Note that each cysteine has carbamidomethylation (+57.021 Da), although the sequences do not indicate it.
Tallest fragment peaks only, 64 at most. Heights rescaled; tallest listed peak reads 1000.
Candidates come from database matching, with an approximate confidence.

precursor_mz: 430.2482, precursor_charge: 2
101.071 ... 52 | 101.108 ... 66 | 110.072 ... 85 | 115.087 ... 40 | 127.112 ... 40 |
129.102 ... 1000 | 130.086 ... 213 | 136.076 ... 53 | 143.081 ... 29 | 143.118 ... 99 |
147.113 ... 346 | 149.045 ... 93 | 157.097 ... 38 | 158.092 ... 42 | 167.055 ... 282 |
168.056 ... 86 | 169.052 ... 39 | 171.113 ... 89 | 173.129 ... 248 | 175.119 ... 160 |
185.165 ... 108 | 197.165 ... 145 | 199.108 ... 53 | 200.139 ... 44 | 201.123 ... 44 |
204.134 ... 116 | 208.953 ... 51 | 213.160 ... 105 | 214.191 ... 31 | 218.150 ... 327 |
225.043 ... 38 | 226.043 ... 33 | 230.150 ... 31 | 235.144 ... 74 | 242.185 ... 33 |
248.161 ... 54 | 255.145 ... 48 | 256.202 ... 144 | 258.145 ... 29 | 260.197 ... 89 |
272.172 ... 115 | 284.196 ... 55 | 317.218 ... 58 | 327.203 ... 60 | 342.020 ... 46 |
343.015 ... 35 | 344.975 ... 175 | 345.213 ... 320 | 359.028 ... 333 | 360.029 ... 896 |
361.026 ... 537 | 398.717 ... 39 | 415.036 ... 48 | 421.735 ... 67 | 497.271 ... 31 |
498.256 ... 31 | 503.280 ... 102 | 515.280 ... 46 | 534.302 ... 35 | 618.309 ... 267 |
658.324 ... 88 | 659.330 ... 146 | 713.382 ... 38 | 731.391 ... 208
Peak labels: y(1) at 147.11, y(2) at 248.16, y(3) at 345.21, y(5) at 503.28, y(6) at 618.31, y(7) at 731.39, b(2) at 242.19, b(5) at 515.28, b(5)²⁺ at 258.15, b(7) at 713.38, y(1)-H2O at 129.10, y(1)-NH3 at 130.09, y(2)-H2O at 230.15, y(3)-H2O at 327.20, b(5)-H2O at 497.27, b(5)-NH3 at 498.26, a(1) at 101.11, a(2) at 214.19, prec-NH3²⁺ at 421.74
Best candidate: KIDASPTK (prob. 99%)
Formula: C37H66N10O13
Bonds covered: 6 of 7
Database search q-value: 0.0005
Source protein: SAM domain-containing protein (CHLRE_16g687966v5, A0A2K3CW66)
Location: 996-1003

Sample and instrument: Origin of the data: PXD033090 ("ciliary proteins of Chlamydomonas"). The sample analysed here came from Chlamydomonas reinhardtii. Conditions of this sample: strain: 21gr (CC-1690, mt+); genotype: wild type; material: cilia. Enzymatic digestion was performed using trypsin. The mass spectrometer used was Q Exactive HF, with HCD as the fragmentation method.